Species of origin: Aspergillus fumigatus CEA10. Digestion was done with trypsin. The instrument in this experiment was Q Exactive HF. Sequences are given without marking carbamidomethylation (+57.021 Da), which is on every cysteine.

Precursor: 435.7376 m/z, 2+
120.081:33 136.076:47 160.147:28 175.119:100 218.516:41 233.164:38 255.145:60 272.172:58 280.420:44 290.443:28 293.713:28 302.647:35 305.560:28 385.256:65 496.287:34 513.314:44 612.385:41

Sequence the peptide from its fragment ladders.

In neutral form, the 2+ precursor at m/z 435.7376 has a mass of 869.461 Da.

Reading the y ions from the C-terminus, with water plus a proton (19.018) as the start:
y1 175.119: +156.101 = R
y2 272.172: +97.053 = P
y3 385.256: +113.084 = L/I
y4 513.314: +128.058 = Q
y5 612.385: +99.071 = V
What remains between the final y ion and the whole peptide (MH+)? 258.08 = tentatively E + E

That gives (258.08 Da)VQLPR; these steps do not settle the rest. Each L may be isoleucine.

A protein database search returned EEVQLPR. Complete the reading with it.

258.08: EE, 258.085 by calculation
Total: 869.461 Da calculated, 869.461 Da from the precursor.

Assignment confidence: 99%
Peak annotations: {"y(1)": 175.119, "y(2)-NH3": 255.145, "y(2)": 272.172, "y(3)": 385.256, "y(4)-NH3": 496.287, "y(4)": 513.314, "y(5)": 612.385}